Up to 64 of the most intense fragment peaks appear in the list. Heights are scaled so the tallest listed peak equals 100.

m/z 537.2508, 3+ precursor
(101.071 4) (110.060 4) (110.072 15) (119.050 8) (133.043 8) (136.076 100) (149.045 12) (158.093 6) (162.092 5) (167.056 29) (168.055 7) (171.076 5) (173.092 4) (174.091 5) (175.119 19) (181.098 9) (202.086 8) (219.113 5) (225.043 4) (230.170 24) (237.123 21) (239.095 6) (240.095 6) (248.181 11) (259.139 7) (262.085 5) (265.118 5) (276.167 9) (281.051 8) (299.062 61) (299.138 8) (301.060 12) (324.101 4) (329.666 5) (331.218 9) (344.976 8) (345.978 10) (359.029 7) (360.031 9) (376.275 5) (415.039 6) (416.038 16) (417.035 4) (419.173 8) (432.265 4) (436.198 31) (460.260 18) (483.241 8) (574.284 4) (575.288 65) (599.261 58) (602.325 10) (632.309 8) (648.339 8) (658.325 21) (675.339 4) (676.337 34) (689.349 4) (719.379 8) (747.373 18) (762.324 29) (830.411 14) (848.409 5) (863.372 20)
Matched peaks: 136.076 immonium Y; 575.288 b3; 599.261 y4; 676.337 b4; 436.198 y3; 762.324 y5; 230.170 whole tag; 237.123 int TY-28; 658.325 b4-18; 863.372 y6; 175.119 y1; 747.373 b5; 460.260 b2; 830.411 b6-18; 276.167 y2; 331.218 b1; 419.173 y3-17; 133.043 immonium C(cam); 719.379 a5; 648.339 a4; 259.139 y2-17; 158.093 y1-17; 262.085 int C[+57.0215]T; 265.118 int TY; 173.092 int TA; 324.101 int YC[+57.0215]; 432.265 a2
Proposed peptide: [+229.1629]-TEDTATYYC[+57.0215]TR, 99%
Chemical formula: C65[13C]4H105N16[15N]O25S
Calculated mass: 1608.7293 Da
Residues the ladder does not order: none

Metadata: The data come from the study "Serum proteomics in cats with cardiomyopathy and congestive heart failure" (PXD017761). organism=Felis catus. The sample: material: serum. Peptides were generated by digestion with trypsin. Spectrometer: Q Exactive.